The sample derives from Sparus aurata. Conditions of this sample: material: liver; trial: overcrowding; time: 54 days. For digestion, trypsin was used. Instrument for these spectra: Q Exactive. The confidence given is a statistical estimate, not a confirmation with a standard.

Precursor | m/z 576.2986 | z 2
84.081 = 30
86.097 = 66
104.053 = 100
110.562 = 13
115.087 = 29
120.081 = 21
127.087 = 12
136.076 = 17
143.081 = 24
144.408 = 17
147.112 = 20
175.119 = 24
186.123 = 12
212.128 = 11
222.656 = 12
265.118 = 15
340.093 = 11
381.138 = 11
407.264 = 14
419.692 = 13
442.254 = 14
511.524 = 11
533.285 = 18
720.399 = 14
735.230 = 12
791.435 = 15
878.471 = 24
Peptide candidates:
1. AAMSAGQQFIK (99%)
Mods: none | Precursor error: +1.9 ppm | Intensity explained: 61% | Bonds covered: 6 of 10 | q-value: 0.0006 | From protein: Scinderin like b (scinlb, A0A671XT38) | Protein positions: 354-364 | Taxon: Sparus aurata | Observed mass: 1150.583 Da | Stretches of unproven order: G6-Q8, F9-I10
Fragment matches:
- imm K-NH3, 84.081
- imm L/I, 86.097
- imm M, 104.053
- a2, 115.087
- imm F, 120.081
- b2, 143.081
- y1, 147.112
- y3, 407.264
- y6, 720.399
- y7, 791.435
- y8, 878.471